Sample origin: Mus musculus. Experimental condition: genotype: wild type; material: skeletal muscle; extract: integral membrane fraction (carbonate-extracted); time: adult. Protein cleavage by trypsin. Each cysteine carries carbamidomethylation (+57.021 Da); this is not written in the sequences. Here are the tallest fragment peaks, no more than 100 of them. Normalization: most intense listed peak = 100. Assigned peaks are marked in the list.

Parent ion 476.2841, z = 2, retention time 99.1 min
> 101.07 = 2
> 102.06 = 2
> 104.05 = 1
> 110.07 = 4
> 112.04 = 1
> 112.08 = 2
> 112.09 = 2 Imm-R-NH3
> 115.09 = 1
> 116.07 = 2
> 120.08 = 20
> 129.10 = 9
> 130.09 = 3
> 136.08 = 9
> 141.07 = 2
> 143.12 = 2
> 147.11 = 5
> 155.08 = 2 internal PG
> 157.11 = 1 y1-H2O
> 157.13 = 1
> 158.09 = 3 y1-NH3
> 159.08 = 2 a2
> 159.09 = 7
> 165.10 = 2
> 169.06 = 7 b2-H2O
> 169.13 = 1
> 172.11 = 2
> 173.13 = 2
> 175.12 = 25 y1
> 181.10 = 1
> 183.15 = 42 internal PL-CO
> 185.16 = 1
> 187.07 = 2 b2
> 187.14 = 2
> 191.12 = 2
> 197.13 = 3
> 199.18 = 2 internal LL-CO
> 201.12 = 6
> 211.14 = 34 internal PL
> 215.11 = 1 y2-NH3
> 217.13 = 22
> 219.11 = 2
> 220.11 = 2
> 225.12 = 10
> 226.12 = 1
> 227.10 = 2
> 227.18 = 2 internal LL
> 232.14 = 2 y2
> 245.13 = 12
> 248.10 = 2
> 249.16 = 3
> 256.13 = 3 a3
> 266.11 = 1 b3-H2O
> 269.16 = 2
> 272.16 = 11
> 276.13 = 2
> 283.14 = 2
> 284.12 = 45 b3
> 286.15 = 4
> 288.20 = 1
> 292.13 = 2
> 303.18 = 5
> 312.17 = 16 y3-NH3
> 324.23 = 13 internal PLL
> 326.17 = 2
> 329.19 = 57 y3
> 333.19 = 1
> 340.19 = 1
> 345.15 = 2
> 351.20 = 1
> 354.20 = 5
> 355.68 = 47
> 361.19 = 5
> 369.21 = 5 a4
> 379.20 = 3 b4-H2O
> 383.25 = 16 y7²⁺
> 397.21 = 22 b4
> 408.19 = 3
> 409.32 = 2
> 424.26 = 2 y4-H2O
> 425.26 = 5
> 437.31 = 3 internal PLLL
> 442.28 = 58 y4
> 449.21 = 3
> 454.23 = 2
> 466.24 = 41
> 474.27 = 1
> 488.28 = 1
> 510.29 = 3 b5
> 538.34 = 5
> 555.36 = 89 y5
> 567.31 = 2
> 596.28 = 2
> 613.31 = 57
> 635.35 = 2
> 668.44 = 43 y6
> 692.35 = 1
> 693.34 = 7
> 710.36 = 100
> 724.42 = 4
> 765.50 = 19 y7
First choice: [+27.9949]-SAPLLLPGR
Confidence in the match: favoured
Could also be: S[+27.9949]APLLLPGR (outside chance)
Same sequence; the site is what is uncertain.
Protein: NAD(P) transhydrogenase, mitochondrial (Nnt, Q61941) | Residues: 769-777 | Organism: Mus musculus | Observed mass: 950.554 Da